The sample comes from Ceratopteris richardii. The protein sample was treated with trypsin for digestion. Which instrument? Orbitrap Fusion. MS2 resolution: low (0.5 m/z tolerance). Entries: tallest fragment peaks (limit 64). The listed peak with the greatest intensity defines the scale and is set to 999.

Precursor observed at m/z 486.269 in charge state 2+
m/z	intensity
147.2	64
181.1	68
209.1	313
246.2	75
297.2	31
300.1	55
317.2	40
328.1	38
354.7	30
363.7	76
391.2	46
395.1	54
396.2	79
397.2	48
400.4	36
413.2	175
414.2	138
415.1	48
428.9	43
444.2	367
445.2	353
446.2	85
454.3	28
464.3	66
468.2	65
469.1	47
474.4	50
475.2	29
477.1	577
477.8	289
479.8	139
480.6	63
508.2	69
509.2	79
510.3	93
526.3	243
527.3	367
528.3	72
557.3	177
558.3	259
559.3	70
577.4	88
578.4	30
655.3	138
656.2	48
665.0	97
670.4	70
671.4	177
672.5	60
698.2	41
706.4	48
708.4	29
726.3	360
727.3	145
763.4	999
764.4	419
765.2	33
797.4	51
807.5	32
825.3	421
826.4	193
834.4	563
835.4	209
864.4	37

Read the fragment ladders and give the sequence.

Precursor: m/z 486.269; charge: 2+; neutral mass: 970.523 Da.

Reading from the C-terminal end, the y series starts at water plus a proton (19.018):
y1 147.2: +128.2 = K/Q
y2 246.2: +99.0 = V
y3 317.2: +71.0 = A
y4 464.3: +147.1 = F
y5 577.4: +113.1 = L/I
y6 706.4: +129.0 = E
y7 763.4: +57.0 = G
y8 834.4: +71.0 = A
Going from the last y ion to the whole peptide (MH+): 137.1 = H

From a start of one proton (1.007), the b ions read from the N-terminal end:
b2 209.1: +208.1 = a gap that could be A + H
b? 395.1: +186.0 = a gap that could be W, or A + D, or E + G, or S + V
b? 508.2: +113.1 = L/I
b? 655.3: +147.1 = F
b? 726.3: +71.0 = A
b? 825.3: +99.0 = V
Subtract the last b ion from the whole peptide (MH+, less water): 128.2 = K/Q

Result: HAGEIFAVK, 970.524 Da (calculated). Caveat: nothing in these steps tells L from I or K from Q.

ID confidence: 99%
Ions assigned: y1 147.2 | a2 181.1 | b2 209.1 | y2 246.2 | y3-NH3 300.1 | y3 317.2 | b4 395.1 | b8^2+ 413.2 | y4 464.3 | p-H2O^2+ 477.1 | b5 508.2 | y5 577.4 | y5 13C 578.4 | b6 655.3 | b6 13C 656.2 | y6 706.4 | b7-H2O 708.4 | b7 726.3 | b7 13C 727.3 | y7 763.4 | y7 13C 764.4 | a8 797.4 | b8-H2O 807.5 | b8 825.3 | b8 13C 826.4 | y8 834.4 | y8 13C 835.4